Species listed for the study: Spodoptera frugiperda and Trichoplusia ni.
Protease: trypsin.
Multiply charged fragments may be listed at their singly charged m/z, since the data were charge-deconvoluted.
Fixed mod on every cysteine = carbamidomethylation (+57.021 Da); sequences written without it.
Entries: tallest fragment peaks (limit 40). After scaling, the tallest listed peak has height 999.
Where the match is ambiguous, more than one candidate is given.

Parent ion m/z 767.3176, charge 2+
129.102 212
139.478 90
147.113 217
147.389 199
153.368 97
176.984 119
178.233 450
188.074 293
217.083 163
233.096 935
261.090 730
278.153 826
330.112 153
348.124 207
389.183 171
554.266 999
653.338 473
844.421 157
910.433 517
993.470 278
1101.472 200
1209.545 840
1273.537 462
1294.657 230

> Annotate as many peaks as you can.
129.102: y1-H2O
147.113: y1
217.083: internal ES
233.096: a2
261.090: b2
278.153: y2
330.112: b3-H2O
348.124: b3
389.183: y3-H2O
554.266: y4
653.338: y5
910.433: y7
993.470: y8-CH4SO
1209.545: y10-CH4SO
1273.537: y10

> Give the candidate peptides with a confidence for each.
MESEM[Oxidation]EQVFEMK [high]

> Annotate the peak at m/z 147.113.
For m/z 147.113, the assignment is y1: the last residue (K), charge 1+.

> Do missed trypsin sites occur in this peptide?
No, none.